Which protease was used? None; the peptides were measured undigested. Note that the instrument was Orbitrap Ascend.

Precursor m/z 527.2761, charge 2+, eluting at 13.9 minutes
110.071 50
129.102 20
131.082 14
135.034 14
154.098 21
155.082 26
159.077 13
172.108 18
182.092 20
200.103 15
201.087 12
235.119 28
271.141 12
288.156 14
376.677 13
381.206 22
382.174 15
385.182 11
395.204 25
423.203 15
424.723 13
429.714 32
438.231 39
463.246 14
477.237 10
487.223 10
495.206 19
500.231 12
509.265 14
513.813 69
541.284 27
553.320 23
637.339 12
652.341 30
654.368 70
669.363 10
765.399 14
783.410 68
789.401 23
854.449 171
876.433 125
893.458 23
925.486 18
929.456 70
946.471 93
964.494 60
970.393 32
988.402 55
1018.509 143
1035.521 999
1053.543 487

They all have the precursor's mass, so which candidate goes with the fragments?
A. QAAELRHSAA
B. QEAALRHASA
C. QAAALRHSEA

Option A, QAAELRHSAA.

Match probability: 0.99
Annotated peaks:
Imm-H 110.071
a(2) 172.108
b(2)-H2O 182.092
b(2) 200.103
b(3) 271.141
b(4)-H2O 382.174
y(4) 385.182
b(7)-NH3++ 395.204
b(8)-H2O++ 438.231
y(9)++ 463.246
y(5) 541.284
y(6)-NH3 637.339
b(6)-NH3 652.341
y(6) 654.368
b(6) 669.363
y(7)-H2O 765.399
y(7) 783.410
b(7)-NH3 789.401
y(8) 854.449
b(8)-NH3 876.433
b(8) 893.458
y(9) 925.486
b(9) 964.494
precursor 1053.543